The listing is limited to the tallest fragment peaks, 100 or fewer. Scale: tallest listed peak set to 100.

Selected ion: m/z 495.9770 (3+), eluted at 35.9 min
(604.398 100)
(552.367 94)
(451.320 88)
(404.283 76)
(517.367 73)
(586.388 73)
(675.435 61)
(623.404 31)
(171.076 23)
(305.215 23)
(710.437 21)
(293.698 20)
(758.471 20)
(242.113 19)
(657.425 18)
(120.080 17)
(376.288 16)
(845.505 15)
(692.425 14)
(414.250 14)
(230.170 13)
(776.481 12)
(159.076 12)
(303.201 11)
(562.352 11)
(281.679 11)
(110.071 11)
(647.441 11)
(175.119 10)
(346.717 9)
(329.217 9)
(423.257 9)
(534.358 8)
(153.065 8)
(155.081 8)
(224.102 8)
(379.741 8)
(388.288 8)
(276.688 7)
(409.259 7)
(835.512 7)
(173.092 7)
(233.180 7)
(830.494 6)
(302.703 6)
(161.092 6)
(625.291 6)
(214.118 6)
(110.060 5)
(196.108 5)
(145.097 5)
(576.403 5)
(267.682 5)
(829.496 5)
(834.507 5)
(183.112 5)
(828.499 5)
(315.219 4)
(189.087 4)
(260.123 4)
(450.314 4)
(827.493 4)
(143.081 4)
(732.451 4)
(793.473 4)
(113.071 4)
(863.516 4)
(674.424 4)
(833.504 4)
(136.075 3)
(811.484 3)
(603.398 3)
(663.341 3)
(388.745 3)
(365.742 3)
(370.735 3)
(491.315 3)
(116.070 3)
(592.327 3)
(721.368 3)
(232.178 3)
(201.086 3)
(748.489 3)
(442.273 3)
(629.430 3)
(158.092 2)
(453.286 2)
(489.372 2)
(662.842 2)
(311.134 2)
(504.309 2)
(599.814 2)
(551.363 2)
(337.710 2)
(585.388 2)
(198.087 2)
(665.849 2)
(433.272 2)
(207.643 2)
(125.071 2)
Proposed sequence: (+304.21)-VLSATSATK(+304.21) (confident)
PTMs: a TMTpro tag on the N-terminus and a TMTpro tag on K9; Explained intensity: 73%; Cleavages seen: 8 of 8; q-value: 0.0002; Organism: Homo sapiens; Neutral mass: 1484.909 Da; Residues the ladder does not order: none
Labelled peaks:
AT-CO internal	145.097
AT-H2O internal	155.081
SA internal	159.076
TS-CO internal	161.092
TS-H2O internal	171.076
AT internal	173.092
TS internal	189.087
SAT-H2O internal	242.113
SAT internal	260.123
y2-H2O 2+	267.682
y2 2+	276.688
y3-H2O 2+	303.201
intact tag	305.215
y4-H2O 2+	346.717
a1	376.288
b1	404.283
y1	451.320
a2	489.372
b2	517.367
y2-H2O	534.358
y2	552.367
a3	576.403
b3-H2O	586.388
b3	604.398
y3	623.404
a4	647.441
b4-H2O	657.425
b4	675.435
y4-H2O	692.425
y4	710.437
a5	748.489
b5-H2O	758.471
b5	776.481
y5-H2O	793.473
y5	811.484
b6-H2O	845.505
b6	863.516

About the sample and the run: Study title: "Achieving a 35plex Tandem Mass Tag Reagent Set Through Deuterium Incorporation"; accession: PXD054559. Taxonomy: Homo sapiens. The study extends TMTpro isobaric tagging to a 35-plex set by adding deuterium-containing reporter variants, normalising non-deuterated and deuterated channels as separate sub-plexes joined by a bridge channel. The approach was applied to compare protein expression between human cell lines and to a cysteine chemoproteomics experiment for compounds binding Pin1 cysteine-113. Experimental condition: material: cells. Enzyme: trypsin. Which fragmentation method? HCD.